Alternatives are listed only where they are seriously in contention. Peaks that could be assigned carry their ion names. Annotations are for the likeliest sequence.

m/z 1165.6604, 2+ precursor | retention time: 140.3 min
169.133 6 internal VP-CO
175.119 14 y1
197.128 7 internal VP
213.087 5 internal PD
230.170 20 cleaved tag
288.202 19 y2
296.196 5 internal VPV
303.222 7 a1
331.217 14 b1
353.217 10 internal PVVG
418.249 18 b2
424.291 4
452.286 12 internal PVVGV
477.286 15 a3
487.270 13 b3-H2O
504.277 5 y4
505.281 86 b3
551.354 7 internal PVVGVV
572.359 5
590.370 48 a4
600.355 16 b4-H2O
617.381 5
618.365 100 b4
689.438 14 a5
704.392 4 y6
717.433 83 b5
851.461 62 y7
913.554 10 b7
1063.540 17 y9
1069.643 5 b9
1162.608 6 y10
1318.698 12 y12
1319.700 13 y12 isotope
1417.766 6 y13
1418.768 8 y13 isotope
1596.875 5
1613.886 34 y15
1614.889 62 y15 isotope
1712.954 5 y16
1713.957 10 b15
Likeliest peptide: [TMT6plex]-TSSIVPVVGVVPDFSLSELR
Estimated probability: 0.99
Lower-ranked matches: none
Mods: a TMT 6/10/11-plex tag on the N-terminus; Formula: C103[13C]4H177N24[15N]O32; Monoisotopic mass: 2329.3096 Da; Precursor error: -1.4 ppm; Bonds covered: 16 of 19; Organism: Drosophila melanogaster; Observed mass: 2329.306 Da

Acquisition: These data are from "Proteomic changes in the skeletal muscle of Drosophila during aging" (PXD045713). Sample: Drosophila melanogaster. Recorded for this sample: run type: fraction series; strain: w1118; material: thorax (skeletal muscle), male; mixed conditions: age 1 week and 8 weeks; fraction: 2. The proteins were cleaved with trypsin. The spectra come from Orbitrap Fusion, and fragmentation was by HCD.